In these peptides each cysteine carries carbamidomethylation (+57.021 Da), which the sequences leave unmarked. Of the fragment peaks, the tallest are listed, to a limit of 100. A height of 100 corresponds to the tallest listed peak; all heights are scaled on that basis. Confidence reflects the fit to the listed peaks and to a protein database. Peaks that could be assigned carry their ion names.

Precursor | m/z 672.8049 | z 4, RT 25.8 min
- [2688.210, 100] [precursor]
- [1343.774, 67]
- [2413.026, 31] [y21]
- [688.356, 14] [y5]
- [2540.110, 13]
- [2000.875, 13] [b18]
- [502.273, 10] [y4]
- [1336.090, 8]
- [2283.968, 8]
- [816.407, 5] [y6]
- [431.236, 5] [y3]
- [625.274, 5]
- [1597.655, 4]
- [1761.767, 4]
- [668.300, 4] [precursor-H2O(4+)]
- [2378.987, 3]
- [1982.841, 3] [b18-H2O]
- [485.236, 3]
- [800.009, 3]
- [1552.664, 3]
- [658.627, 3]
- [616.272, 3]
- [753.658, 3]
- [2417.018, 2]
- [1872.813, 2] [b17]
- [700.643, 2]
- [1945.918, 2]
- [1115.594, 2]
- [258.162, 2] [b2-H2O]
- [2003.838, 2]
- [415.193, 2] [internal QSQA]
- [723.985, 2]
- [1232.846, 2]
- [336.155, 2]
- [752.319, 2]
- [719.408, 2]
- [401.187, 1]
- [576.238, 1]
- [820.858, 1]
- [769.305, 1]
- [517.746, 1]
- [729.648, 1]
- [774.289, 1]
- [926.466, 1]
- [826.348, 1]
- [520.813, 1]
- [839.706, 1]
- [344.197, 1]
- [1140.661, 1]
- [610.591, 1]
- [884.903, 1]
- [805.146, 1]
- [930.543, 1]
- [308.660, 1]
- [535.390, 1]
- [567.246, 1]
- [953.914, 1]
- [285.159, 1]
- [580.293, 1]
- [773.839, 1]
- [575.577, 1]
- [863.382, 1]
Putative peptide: FKQDAANFQSQAQANGQQWAQQR with a calcium ion in place of two protons (+37.947 Da) (unlocalised)
Confidence in the match: 0.40
Precursor neutral mass: 2687.190 Da

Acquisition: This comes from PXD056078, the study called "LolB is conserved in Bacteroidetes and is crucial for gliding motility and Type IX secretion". The sample comes from Flavobacterium johnsoniae. Protease for the digest: trypsin. Data were collected on timsTOF Pro.